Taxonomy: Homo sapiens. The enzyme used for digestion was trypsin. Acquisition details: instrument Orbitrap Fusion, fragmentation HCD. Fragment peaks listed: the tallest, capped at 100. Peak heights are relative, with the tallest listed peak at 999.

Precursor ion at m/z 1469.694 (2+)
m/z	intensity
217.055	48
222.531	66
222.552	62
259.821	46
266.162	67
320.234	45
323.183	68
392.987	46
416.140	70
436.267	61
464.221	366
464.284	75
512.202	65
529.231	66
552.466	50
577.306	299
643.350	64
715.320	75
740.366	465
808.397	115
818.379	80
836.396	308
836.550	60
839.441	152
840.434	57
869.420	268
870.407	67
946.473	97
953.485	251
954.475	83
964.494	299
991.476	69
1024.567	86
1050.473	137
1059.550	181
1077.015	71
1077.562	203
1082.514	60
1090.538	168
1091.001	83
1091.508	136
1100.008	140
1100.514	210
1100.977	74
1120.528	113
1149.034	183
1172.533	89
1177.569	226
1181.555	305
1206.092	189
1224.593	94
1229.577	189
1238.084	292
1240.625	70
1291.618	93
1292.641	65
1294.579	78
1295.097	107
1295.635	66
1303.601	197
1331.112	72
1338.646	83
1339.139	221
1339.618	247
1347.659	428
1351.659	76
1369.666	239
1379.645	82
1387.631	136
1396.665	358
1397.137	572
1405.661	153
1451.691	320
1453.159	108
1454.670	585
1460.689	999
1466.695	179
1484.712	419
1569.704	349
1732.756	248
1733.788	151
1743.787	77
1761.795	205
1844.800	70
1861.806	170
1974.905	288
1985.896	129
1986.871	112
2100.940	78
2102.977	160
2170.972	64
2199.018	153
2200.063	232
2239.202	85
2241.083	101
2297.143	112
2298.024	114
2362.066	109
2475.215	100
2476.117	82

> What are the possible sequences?
1. EDGNILGHKLEYN[+0.9840]YNSHNVYIMADK [very high]

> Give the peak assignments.
internal HK = 266.162; internal GHK = 323.183; b4 = 416.140; internal LGHK = 436.267; y4 = 464.221; b5-17 = 512.202; b5 = 529.231; y5 = 577.306; y6 = 740.366; a8 = 808.397; b8-18 = 818.379; b8 = 836.396; y7 = 839.441; b9-18 = 946.473; y8 = 953.485; b9 = 964.494; b18^2 = 1050.473; b10-18 = 1059.550; b10 = 1077.562; y9 = 1090.538; b19-18^2 = 1091.001; b19-17^2 = 1091.508; b19^2 = 1100.008; b19^2 iso1 = 1100.514; y18^2 = 1120.528; y19^2 = 1149.034; b20-18^2 = 1172.533; y10 = 1177.569; b20^2 = 1181.555; b21-17^2 = 1229.577; b21^2 = 1238.084; y11 = 1291.618; b22-18^2 = 1294.579; b22-17^2 = 1295.097; b22^2 = 1303.601; y23-18^2 = 1338.646; b23^2 = 1339.139; y23^2 = 1347.659; b12-18 = 1351.659; b12 = 1369.666; b24-18^2 = 1387.631; y24-17^2 = 1396.665; y12 = 1454.670; p-18^2 = 1460.689; b13-18 = 1466.695; b13 = 1484.712; y13 = 1569.704; y14 = 1732.756; b15-18 = 1743.787; b15 = 1761.795; y15-17 = 1844.800; y15 = 1861.806; y16 = 1974.905; b17 = 1985.896; y17 = 2102.977; b19 = 2199.018; b20 = 2362.066